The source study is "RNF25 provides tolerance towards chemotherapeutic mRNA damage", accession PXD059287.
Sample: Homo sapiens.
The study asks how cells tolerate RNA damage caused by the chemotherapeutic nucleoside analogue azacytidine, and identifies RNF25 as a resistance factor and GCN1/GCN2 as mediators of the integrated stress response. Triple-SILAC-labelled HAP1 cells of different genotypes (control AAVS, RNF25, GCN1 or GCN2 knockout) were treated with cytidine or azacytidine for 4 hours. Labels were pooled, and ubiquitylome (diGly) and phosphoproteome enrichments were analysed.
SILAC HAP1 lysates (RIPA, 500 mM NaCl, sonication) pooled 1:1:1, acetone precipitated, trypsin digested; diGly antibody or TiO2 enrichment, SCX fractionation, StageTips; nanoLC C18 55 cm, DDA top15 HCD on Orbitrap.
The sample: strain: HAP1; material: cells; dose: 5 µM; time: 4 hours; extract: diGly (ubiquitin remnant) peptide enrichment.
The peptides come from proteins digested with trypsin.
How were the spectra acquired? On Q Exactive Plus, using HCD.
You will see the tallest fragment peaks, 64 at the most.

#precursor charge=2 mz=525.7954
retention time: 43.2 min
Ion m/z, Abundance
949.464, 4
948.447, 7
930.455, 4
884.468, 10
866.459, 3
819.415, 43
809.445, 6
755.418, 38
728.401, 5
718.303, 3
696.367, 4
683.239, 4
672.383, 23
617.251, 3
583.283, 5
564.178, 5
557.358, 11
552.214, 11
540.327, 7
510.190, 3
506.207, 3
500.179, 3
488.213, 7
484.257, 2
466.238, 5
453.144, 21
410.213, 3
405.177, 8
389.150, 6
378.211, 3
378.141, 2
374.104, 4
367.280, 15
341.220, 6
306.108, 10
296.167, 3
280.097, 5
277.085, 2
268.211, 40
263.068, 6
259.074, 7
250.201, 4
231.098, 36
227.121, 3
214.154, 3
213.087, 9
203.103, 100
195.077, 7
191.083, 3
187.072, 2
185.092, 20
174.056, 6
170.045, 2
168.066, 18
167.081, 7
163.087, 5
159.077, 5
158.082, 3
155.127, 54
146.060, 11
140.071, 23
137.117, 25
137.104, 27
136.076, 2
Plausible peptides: no confident match
Neutral mass: 1049.576 Da